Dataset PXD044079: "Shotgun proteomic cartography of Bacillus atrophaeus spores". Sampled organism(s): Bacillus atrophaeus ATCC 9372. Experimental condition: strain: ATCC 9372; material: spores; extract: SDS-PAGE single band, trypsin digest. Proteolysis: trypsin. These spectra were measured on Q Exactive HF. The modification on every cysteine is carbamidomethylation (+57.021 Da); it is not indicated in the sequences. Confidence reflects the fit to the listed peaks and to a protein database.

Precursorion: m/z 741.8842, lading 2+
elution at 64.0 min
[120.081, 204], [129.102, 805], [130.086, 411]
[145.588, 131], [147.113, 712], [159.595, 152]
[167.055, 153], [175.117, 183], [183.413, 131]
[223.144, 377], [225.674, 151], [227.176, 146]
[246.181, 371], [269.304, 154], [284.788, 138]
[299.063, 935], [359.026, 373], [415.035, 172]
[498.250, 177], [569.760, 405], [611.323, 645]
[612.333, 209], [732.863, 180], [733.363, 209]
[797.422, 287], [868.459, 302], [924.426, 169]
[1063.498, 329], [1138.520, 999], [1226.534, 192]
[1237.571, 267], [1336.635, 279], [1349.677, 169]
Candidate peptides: {"YQRAEEFVDVVK": "90%"}
PTMs: none
Chemical formula: C67H103N17O21
Mass error: +1.6 ppm
Explained intensity: 46%
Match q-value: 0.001
Explained peaks:
147.11  y1 +K
246.18  y2 +V
924.43  b7
1138.52  b9 +VD
569.76  b9++
1237.57  b10 +V
1336.64  b11 +V
129.10  y1-H2O
130.09  y1-NH3
733.36  prec-NH3++
120.08  immonium F